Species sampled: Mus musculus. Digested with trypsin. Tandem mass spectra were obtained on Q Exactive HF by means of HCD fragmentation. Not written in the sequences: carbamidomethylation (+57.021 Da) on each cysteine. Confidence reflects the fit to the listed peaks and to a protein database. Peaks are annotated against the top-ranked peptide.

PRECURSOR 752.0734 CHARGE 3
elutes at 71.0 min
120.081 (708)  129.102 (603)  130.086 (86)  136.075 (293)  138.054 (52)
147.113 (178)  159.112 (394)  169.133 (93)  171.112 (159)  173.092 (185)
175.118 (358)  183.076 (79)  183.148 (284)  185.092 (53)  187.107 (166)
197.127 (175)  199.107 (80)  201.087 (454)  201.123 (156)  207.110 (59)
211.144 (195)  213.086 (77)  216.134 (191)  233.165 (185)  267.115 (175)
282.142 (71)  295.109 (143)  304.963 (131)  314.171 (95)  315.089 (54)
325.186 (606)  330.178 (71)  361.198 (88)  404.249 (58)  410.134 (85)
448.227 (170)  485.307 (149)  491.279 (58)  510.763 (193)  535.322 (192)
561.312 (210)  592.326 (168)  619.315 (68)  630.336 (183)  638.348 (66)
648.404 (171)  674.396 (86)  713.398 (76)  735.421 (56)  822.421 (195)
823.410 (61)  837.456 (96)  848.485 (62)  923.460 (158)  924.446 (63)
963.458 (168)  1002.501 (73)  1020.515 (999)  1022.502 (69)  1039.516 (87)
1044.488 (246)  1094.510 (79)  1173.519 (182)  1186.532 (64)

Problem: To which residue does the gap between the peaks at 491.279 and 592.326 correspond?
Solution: It works out to 101.047, which fits threonine (T) (residue mass 101.048).

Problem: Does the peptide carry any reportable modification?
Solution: Modifications to report: none.

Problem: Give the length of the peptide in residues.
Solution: Length: 22 residues.

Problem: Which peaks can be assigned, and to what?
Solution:
* 147.11 = y_1 +K
* 404.25 = y_4 +TGV
* 491.28 = y_5 +S
* 592.33 = y_6 +T
* 822.42 = y_8 +TE
* 923.46 = y_9 +T
* 1020.52 = y_10 +P
* 510.76 = y_10^2+
* 201.09 = b_2 +EA
* 314.17 = b_3 +I
* 638.35 = b_6 +PVQ
* 848.49 = b_8 +PI
* 129.10 = y_1-H2O
* 130.09 = y_1-NH3
* 1002.50 = y_10-H2O
* 183.08 = b_2-H2O
* 173.09 = a_2
* 325.19 = internal PVQ
* 535.32 = internal PVQPI
* 648.40 = internal PVQPIL

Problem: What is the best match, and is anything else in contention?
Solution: EAIPVQPILSSVPTTETSTGVK - 0.99

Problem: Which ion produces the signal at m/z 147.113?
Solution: m/z 147.113 = y_1; the last residue (K), charge 1+.

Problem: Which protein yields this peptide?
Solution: Histone-lysine N-methyltransferase NSD3 (Nsd3, Q6P2L6), residues 246 to 267.

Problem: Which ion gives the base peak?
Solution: m/z 1020.515 corresponds to y_10, i.e. the last 10 residues (PTTETSTGVK), charge 1+.